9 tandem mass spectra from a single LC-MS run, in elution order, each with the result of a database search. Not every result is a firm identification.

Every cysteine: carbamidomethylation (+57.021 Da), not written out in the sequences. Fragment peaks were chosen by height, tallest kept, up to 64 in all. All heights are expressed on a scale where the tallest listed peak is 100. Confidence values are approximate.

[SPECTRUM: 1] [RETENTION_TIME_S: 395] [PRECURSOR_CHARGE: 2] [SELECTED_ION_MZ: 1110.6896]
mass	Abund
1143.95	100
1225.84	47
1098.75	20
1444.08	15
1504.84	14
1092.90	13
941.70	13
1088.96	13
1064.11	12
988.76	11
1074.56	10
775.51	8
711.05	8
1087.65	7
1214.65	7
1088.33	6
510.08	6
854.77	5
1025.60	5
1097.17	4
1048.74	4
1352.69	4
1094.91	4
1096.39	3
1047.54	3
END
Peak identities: no assignments
Putative peptide: unknown

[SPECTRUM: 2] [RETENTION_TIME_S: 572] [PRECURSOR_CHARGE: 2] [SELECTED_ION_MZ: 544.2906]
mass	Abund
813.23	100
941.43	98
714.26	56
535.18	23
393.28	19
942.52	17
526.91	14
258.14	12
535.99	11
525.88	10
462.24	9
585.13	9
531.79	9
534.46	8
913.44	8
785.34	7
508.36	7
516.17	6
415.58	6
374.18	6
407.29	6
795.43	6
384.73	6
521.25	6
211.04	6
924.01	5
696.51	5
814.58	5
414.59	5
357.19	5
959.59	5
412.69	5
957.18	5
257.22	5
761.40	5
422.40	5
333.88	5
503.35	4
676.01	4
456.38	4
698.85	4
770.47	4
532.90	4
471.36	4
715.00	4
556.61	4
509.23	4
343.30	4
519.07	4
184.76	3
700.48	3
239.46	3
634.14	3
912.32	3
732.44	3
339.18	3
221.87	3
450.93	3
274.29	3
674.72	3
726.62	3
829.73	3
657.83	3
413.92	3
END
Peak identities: no assignments
Putative peptide: no reliable match

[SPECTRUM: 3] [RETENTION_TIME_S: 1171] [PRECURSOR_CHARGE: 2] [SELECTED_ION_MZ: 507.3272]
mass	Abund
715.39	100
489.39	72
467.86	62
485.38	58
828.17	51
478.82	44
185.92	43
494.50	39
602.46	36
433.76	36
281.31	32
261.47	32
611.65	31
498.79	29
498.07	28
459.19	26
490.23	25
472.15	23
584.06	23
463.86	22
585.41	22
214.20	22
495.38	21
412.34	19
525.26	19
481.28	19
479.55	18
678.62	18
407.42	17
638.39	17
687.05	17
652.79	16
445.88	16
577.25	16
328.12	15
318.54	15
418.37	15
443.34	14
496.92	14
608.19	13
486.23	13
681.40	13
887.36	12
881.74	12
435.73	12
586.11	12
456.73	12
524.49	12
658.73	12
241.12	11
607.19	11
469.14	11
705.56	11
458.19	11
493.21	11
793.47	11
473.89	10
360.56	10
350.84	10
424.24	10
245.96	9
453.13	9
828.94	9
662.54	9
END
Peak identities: y4 (489.39) | y5 +I (602.46) | y6 +I (715.39) | y7 +I (828.17) | y8 2+ +K (478.82) | b2 +GK (185.92) | b4 +II (412.34) | b5 +I (525.26) | b6 +I (638.39) | y4 M+1 (490.23)
Putative peptide: GKIIIINSR
Posterior probability: 90%
Protein's organism: Trichococcus patagoniensis

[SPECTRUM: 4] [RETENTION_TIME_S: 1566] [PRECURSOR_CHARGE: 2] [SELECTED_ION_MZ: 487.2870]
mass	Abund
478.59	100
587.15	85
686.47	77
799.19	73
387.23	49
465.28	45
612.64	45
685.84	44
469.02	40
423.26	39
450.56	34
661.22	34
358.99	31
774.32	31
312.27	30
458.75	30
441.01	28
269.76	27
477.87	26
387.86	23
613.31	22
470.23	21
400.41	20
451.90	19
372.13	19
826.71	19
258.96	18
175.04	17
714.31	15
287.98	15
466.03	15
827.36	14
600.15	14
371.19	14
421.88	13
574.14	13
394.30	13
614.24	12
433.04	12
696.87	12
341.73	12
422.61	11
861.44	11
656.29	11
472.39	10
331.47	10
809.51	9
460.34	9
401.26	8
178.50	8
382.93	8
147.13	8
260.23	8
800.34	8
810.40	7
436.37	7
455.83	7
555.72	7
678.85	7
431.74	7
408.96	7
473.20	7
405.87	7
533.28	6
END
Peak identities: y3 +VLK (358.99) | y5 +NN (587.15) | y6 +V (686.47) | y7 +L (799.19) | b2 +SS (175.04) | b3 +L (287.98) | b4 +V (387.23) | b7 +NNV (714.31) | b8 +L (827.36) | y7 M+1 (800.34)
Putative peptide: SSLVNNVLK
Posterior probability: 95%
Protein's organism: Trichococcus patagoniensis

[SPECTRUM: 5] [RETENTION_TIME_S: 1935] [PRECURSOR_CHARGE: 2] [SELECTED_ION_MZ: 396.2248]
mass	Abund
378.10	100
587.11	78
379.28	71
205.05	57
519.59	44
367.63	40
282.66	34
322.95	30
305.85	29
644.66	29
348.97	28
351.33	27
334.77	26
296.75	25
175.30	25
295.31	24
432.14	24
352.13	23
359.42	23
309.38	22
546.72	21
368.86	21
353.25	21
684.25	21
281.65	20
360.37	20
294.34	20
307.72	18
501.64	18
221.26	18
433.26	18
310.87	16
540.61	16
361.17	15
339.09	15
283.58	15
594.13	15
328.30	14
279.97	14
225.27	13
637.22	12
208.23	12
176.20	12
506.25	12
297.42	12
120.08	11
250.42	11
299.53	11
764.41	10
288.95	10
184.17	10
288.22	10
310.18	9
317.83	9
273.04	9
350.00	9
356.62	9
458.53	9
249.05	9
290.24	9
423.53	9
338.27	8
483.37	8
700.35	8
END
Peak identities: y1 +R (175.30) | y2 +L (288.22) | y3 +A (359.42) | y6 +GLD (644.66) | y6 2+ (322.95) | b2 +FG (205.05) | a3 (290.24)
Putative peptide: FGLDALR
Posterior probability: 70%

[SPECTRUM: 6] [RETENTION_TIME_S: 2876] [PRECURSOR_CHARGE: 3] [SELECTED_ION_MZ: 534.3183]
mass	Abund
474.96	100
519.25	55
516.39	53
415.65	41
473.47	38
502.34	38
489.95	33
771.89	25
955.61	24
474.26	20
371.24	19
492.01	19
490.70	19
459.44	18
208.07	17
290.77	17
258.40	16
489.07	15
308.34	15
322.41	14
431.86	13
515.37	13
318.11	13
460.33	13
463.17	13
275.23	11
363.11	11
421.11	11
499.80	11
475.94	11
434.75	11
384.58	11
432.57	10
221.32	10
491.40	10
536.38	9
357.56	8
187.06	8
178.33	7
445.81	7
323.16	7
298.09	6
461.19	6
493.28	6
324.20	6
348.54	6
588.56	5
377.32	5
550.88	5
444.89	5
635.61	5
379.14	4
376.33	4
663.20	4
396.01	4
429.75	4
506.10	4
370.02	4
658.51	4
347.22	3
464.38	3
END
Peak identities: no assignments
Putative peptide: unidentified

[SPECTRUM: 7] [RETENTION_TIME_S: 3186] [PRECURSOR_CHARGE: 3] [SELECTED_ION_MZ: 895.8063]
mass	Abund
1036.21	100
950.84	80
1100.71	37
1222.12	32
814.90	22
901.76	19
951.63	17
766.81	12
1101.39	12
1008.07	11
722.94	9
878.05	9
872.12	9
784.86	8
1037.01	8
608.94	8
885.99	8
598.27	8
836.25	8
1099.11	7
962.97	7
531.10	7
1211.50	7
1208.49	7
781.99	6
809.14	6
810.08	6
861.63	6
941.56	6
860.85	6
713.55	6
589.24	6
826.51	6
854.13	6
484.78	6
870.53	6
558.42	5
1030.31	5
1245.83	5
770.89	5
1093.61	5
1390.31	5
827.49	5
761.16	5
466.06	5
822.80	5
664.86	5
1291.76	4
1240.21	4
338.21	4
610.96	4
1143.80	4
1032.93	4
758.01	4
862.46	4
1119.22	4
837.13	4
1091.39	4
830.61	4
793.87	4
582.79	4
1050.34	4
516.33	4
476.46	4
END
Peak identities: no assignments
Putative peptide: unassigned

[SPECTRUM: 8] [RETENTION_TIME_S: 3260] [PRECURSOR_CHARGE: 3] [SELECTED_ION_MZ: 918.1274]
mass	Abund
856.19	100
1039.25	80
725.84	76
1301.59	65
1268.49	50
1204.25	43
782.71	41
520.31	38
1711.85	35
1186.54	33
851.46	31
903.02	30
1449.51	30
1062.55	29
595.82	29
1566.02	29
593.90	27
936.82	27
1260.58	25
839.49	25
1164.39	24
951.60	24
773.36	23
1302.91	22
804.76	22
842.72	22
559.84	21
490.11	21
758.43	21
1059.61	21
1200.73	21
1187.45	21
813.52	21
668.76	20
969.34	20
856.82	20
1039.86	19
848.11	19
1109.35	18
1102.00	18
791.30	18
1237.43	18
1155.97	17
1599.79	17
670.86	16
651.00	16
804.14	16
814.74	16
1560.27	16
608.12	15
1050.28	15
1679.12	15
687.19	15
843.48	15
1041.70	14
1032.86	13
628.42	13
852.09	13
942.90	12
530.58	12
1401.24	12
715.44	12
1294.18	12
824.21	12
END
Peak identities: no assignments
Putative peptide: unassigned

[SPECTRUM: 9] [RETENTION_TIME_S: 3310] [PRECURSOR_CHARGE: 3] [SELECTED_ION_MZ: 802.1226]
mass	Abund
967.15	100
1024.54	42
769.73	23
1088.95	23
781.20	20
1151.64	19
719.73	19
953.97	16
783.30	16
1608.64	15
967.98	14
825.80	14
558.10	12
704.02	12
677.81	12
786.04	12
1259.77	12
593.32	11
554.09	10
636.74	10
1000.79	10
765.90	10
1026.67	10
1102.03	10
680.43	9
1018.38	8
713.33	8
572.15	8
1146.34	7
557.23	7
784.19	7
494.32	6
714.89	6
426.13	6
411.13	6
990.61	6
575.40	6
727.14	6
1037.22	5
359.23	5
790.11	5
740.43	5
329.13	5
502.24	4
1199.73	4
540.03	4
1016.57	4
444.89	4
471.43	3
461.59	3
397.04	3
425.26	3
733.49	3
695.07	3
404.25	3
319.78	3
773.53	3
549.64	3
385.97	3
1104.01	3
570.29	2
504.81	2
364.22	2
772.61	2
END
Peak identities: no assignments
Putative peptide: unknown

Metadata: Sample source (organism): Trichococcus patagoniensis. Conditions of this sample: strain: DSM 18806T; material: cells; treatment: growth at 30 °C; extract: French press lysate, in-gel tryptic digest; fraction: gel slice a. The proteins were cleaved with trypsin. Spectra were recorded on LTQ Orbitrap using CID fragmentation. Fragment tolerance: 0.5 m/z.